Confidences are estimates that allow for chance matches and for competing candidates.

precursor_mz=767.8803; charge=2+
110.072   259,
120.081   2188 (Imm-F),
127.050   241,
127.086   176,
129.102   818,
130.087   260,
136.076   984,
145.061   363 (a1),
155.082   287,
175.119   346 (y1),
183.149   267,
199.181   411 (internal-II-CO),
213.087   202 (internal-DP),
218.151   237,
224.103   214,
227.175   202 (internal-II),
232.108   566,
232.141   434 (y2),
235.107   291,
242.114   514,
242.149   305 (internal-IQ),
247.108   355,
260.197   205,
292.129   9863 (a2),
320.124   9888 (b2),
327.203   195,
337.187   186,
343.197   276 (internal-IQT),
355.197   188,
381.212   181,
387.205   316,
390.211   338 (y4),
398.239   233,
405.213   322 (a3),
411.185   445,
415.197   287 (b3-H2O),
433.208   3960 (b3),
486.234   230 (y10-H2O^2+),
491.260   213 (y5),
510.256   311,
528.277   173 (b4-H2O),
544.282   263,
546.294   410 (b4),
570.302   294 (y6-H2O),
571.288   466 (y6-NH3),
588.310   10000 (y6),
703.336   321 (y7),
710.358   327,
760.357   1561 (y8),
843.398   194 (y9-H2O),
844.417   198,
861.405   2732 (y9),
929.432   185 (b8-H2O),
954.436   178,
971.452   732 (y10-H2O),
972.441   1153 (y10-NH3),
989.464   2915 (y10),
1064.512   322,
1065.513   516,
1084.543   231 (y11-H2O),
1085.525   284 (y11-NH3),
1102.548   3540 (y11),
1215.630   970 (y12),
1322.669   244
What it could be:
- [+57.0215]-DFIIQTGDPTGTGR | 60%
- D[+57.0215]FIIQTGDPTGTGR | 10%
- other | 30%
The peaks do not settle the modification site.
Observed mass: 1533.746 Da

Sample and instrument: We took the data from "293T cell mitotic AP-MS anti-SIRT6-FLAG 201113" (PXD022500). Sample origin: Homo sapiens. Recorded for this sample: strain: HEK293T; material: cells; treatment: paclitaxel (mitotic arrest); time: mitosis; medium: DMEM with 10% fetal bovine serum; extract: anti-FLAG immunoprecipitation, in-gel digest. The protease here was trypsin. Acquisition details: instrument Q Exactive HF, fragmentation HCD.